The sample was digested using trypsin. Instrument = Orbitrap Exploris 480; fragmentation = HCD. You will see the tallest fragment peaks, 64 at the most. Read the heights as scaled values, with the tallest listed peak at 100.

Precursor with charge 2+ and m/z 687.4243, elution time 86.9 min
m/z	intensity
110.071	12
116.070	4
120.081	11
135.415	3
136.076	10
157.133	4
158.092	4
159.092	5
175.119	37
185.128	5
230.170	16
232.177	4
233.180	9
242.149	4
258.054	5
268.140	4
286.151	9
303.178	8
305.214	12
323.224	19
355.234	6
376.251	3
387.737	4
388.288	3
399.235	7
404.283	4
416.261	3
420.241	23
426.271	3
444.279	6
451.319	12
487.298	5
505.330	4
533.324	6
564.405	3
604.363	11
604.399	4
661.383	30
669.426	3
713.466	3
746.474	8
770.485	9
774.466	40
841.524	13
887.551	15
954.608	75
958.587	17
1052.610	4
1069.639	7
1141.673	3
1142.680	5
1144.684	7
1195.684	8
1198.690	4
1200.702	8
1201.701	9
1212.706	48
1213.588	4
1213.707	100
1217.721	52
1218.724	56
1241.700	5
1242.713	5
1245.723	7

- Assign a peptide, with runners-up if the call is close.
  1. [TMTpro]-DLAGIIAIQR [99%]

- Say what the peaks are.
  158.09: y1-NH3
175.12: y1
242.15: LAG internal
286.15: y2-NH3
303.18: y2
305.21: cleaved tag
355.23: LAGI internal
399.24: y3-NH3
416.26: y3
420.24: b1
426.27: IAIQ internal
487.30: y4
505.33: a2
533.32: b2
604.36: b3
661.38: b4
713.47: y6
746.47: a5
770.49: y7
774.47: b5
841.52: y8
887.55: b6
954.61: y9
958.59: b7

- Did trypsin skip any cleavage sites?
  None were missed.

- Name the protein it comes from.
  Spectrin beta chain, erythrocytic (SPTB, P11277), residues 986 to 995.

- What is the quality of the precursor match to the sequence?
  Referenced to the computed m/z of 687.4254, the error is -1.6 ppm.